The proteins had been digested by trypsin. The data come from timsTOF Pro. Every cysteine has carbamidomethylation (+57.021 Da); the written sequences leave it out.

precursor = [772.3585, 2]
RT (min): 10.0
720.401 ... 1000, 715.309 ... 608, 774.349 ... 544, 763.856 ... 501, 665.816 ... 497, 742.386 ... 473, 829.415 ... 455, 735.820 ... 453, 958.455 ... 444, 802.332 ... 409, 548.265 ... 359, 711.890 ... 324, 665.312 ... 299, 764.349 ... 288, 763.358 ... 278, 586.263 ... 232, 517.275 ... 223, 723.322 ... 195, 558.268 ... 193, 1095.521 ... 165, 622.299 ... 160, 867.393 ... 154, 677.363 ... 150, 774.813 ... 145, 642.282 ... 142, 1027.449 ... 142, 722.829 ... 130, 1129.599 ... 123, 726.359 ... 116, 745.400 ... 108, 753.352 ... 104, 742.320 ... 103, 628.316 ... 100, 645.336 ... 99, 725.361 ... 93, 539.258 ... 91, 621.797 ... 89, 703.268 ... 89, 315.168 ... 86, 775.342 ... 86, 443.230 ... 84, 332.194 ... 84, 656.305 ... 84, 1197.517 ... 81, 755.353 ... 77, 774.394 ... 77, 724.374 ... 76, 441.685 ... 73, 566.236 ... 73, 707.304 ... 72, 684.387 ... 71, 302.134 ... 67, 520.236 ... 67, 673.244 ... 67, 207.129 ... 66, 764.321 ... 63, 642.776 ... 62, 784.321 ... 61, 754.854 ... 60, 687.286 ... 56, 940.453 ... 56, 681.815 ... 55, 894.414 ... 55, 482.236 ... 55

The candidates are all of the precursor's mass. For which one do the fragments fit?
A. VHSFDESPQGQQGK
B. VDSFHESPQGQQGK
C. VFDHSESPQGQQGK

B fits best. Looking at matched b and y ions, we get 11 for A, 16 for B and 11 for C.

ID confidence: 99%
Peak annotations: 332.194 (y(3)), 517.275 (y(5)), 645.336 (y(6)), 742.386 (y(7)), 829.415 (y(8)), 958.455 (y(9)), 1095.521 (y(10)), 548.265 (y(10)++), 621.797 (y(11)++), 665.312 (y(12)++), 722.829 (y(13)++), 302.134 (b(3)), 586.263 (b(5)), 715.309 (b(6)), 802.332 (b(7)), 1027.449 (b(9)), 315.168 (y(3)-NH3), 443.230 (y(4)-NH3), 725.361 (y(7)-NH3), 940.453 (y(9)-H2O), 539.258 (y(10)-H2O++), 656.305 (y(12)-H2O++), 784.321 (b(7)-H2O), 558.268 (a(5)), 774.349 (a(7)), 763.358 (precursor-H2O++), 763.856 (precursor-NH3++)